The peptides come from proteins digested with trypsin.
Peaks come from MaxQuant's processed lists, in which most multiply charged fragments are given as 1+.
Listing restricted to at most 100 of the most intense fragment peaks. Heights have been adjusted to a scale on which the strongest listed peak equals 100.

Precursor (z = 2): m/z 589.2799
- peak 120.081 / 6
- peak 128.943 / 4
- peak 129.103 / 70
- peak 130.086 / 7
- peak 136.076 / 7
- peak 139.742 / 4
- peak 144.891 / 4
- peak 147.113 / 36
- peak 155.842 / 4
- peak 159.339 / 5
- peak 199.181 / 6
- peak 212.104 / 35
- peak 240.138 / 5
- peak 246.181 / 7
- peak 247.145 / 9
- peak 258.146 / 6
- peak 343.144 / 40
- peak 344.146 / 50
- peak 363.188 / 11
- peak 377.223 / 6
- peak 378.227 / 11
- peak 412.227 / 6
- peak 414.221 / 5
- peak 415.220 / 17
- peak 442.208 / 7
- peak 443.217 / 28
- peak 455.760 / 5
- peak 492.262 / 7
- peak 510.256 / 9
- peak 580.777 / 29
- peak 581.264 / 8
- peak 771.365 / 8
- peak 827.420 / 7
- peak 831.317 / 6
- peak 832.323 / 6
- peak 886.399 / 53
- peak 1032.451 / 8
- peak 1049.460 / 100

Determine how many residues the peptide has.
The peptide has 9 residues.

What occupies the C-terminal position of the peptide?
Lysine [K].

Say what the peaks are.
120.081: imm F | 129.103: y1-H2O | 130.086: y1-NH3 | 136.076: imm Y | 147.113: y1 | 258.146: y2-H2O | 363.188: y3 | 510.256: y4 | 771.365: y6 | 886.399: y7 | 1049.460: y8

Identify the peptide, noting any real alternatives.
1. KYDFNFSEK, 0.99

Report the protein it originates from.
tRNA-dihydrouridine(47) synthase [NAD(P)(+)] (LOC113501001, A0A7E5WAS4, Trichoplusia ni), residues 185 to 193.